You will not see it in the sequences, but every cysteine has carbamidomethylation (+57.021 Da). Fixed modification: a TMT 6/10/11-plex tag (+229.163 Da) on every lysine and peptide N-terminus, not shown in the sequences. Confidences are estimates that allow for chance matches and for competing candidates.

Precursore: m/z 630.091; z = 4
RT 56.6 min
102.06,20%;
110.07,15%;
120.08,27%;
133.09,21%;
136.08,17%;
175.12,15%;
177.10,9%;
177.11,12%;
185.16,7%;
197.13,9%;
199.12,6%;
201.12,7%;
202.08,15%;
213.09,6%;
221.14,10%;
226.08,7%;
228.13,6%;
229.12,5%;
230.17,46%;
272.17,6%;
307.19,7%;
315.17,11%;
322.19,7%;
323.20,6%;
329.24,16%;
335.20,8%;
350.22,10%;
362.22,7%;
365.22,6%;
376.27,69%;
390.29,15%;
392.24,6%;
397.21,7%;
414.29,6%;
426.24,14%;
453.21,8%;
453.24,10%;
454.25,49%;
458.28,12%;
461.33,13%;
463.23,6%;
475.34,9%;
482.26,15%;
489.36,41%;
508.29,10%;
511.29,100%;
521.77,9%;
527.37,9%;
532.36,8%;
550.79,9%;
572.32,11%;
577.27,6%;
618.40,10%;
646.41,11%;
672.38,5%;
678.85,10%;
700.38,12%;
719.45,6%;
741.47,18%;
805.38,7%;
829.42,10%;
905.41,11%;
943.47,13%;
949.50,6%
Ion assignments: [(376.27, "y1 +K"), (489.36, "y2 +L"), (618.40, "y3 +E"), (719.45, "y4 +T"), (949.50, "y6 +DD"), (329.24, "b1 +V"), (458.28, "b2 +E"), (572.32, "b3 +N"), (700.38, "b4 +Q"), (829.42, "b5 +E"), (943.47, "b6 +N"), (315.17, "internal SNL"), (102.06, "imm. E"), (230.17, "whole tag")]
Sequence: VENQENVSNLVIDDTELK
Reliability: 0.99
Modifications: only the fixed ones
Share of listed intensity explained: 31%
Bonds covered: 11 of 17
Species: Mus musculus
Precursor neutral mass: 2516.335 Da

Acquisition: Sample organism: Mus musculus. Experimental condition: material: CD4+ T cell blasts; extract: streptavidin affinity purification; mixed: p110δ-AviTag vs control pull-down, unstimulated vs TCR-stimulated. Digestion protease: trypsin. Spectra were acquired by HCD fragmentation; the instrument was Q Exactive Plus.